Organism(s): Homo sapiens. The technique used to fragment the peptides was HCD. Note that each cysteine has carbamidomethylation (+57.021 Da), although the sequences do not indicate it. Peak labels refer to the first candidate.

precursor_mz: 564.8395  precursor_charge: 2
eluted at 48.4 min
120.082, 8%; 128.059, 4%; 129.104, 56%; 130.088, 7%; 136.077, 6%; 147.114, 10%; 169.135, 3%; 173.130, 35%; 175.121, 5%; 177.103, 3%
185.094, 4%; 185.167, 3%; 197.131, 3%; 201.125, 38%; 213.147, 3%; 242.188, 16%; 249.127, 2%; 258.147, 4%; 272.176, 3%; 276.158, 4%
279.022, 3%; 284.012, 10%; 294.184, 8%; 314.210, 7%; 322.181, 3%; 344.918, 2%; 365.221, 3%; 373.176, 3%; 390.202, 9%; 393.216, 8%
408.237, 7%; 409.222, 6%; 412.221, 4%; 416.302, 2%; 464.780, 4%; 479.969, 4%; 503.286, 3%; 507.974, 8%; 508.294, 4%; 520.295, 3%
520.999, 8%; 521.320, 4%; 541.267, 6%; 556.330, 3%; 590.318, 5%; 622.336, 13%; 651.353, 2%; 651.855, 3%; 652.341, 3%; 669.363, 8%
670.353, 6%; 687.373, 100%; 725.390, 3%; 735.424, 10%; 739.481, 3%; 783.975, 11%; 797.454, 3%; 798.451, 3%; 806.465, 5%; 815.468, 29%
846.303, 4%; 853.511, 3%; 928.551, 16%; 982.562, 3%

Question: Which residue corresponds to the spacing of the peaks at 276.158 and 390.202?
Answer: It works out to 114.044, which fits asparagine (N) (residue mass 114.043).

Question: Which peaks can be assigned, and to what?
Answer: 147.114 = y1 +K; 276.158 = y2 +E; 390.202 = y3 +N; 503.286 = y4 +I; 590.318 = y5 +S; 687.373 = y6 +P; 815.468 = y7 +K; 408.237 = y7^2; 928.551 = y8 +I; 464.780 = y8^2; 521.320 = y9^2 +L; 201.125 = b2 +SL; 314.210 = b3 +I; 739.481 = b7; 853.511 = b8 +N; 982.562 = b9 +E; 129.104 = y1-H2O; 130.088 = y1-NH3; 258.147 = y2-H2O; 373.176 = y3-NH3; 669.363 = y6-H2O; 670.353 = y6-NH3; 797.454 = y7-H2O; 173.130 = a2; 556.330 = precursor-NH3^2; 185.094 = int PS; 242.188 = int IK; 412.221 = int PSIN; 541.267 = int PSINE

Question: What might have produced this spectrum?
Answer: SLIKPSINEK
How sure: 99%

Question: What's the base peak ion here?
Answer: Peak m/z 687.373 -> y6: the last 6 residues (PSINEK), charge 1+.

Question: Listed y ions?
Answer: y1, y2, y3, y4, y5, y6, y7, y8 and y9.